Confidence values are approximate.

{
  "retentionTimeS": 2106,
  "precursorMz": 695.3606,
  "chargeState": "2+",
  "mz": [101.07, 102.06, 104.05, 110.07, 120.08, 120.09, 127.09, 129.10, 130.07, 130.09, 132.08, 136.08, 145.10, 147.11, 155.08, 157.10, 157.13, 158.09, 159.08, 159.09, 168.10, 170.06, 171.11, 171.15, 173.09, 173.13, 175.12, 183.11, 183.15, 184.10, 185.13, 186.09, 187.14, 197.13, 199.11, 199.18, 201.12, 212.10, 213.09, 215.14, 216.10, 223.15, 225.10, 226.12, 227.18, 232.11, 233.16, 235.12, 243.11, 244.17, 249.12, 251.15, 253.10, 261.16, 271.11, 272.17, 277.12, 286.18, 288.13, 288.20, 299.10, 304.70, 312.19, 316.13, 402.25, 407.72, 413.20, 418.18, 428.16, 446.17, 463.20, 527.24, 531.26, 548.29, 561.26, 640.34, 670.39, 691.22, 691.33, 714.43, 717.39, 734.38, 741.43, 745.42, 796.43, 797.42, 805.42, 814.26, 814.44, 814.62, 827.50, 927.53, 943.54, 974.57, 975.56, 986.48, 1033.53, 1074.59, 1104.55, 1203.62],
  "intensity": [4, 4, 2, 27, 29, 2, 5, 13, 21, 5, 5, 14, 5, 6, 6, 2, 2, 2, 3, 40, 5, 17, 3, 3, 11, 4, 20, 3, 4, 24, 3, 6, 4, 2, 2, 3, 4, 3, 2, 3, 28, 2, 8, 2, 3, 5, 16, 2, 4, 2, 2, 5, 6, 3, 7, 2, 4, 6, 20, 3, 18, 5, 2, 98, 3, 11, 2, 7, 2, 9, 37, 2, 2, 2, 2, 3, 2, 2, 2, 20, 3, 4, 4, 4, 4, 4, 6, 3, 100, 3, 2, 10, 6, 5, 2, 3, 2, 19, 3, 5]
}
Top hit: WEFIPSK[Succinyl]NLR
Match confidence: 0.99
Monoisotopic mass: 1388.7089 Da; Precursor mass error: -1.6 ppm; Cleavages seen: 7 of 9; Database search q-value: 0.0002; Source protein: V-type proton ATPase catalytic subunit A (Atp6v1a, P50516); Protein positions: 133-142; Observed mass: 1388.707 Da; Residues the ladder does not order: W1-E2, S6-K7
Fragment ions: 175.12 = y1 | 288.20 = y2 | 402.25 = y3 | 717.39 = y5 | 814.44 = y6 | 407.72 = y6(2+) | 927.53 = y7 | 1074.59 = y8 | 316.13 = b2 | 463.20 = b3 | 158.09 = y1-NH3 | 796.43 = y6-H2O | 797.42 = y6-NH3 | 288.13 = a2 | 233.16 = internal FI-CO | 249.12 = internal EF-CO | 261.16 = internal FI | 277.12 = internal EF | 413.20 = internal PSK[Succinyl] | 527.24 = internal PSK[Succinyl]N | 102.06 = imm E | 120.08 = imm F | 159.09 = imm W

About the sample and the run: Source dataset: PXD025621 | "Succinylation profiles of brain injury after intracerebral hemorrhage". Sample source (organism): Mus musculus. The study asks how lysine succinylation of brain proteins changes after intracerebral hemorrhage in mice. Hemorrhage was induced by collagenase injection into the left striatum, with saline-injected sham controls. Brain tissue was taken 3 days later for label-free quantitative succinylproteomics, with three biological replicates per group. Sample conditions: strain: C57BL/6; material: brain tissue; treatment: sham (saline injection); time: 3 days after surgery; extract: succinyllysine-enriched peptides. The proteins had been digested by trypsin. MS2 spectra: HCD, acquired on Q Exactive HF.